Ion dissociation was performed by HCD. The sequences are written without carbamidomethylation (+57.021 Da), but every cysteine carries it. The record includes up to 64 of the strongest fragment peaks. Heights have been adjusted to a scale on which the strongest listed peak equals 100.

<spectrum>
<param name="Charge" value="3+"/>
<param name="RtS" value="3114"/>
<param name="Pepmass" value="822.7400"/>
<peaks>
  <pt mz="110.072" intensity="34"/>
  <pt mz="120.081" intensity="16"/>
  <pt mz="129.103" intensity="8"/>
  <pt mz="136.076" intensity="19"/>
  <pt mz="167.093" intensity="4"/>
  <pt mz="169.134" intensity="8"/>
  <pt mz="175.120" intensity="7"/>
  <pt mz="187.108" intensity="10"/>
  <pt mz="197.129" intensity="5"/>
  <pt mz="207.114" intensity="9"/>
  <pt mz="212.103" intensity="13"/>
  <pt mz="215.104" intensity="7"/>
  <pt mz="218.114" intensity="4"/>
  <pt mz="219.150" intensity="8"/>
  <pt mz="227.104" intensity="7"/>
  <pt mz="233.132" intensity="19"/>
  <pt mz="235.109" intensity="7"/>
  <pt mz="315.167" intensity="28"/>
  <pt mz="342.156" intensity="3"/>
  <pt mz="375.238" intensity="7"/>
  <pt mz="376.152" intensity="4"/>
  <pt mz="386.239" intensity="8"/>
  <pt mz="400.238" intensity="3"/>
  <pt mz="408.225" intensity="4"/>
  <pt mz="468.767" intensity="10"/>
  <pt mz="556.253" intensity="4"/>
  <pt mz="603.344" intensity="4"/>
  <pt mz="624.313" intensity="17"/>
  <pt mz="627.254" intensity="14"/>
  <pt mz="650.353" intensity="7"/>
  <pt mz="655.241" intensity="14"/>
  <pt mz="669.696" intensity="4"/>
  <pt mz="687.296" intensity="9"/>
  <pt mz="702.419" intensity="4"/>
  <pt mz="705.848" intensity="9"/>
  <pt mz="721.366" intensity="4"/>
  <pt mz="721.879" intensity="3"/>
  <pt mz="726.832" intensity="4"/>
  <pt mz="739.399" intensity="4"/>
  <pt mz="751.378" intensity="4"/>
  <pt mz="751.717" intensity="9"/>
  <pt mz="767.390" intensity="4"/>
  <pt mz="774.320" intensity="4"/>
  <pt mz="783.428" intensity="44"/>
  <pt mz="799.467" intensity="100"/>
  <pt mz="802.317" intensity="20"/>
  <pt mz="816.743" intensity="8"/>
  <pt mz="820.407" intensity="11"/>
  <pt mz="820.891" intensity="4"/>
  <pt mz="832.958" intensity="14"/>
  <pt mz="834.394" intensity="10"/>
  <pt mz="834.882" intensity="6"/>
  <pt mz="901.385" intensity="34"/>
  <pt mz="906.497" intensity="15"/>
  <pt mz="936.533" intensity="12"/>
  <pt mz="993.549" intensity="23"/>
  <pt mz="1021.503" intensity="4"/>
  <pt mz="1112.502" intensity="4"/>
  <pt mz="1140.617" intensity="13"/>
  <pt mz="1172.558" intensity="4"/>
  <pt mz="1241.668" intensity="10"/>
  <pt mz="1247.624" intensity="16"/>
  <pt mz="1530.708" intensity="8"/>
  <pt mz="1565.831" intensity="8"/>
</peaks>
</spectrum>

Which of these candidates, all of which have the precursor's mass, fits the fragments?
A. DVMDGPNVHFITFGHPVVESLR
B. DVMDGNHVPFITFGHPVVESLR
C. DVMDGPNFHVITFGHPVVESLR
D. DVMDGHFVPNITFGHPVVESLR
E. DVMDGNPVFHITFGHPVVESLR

D, DVMDGHFVPNITFGHPVVESLR. Matching the b and y ions to the spectrum gives 15 for A, 15 for B, 15 for C, 22 for D and 15 for E.

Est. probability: 0.90
Peak labels: 175.120 is y1 | 375.238 is y3 | 603.344 is y5 | 702.419 is y6 | 799.467 is y7 | 400.238 is y7^2 | 936.533 is y8 | 468.767 is y8^2 | 993.549 is y9 | 1140.617 is y10 | 1241.668 is y11 | 1565.831 is y14 | 783.428 is y14^2 | 832.958 is y15^2 | 906.497 is y16^2 | 751.378 is y20^3 | 215.104 is b2 | 655.241 is b6 | 802.317 is b7 | 901.385 is b8 | 1112.502 is b10 | 1530.708 is b14 | 834.394 is b15^2 | 187.108 is a2 | 627.254 is a6 | 774.320 is a7 | 816.743 is precursor-H2O^3 | 169.134 is internal VP-CO | 197.129 is internal VP | 212.103 is internal PN | 342.156 is internal GHF | 110.072 is immonium H | 120.081 is immonium F | 751.717 is y20^3+i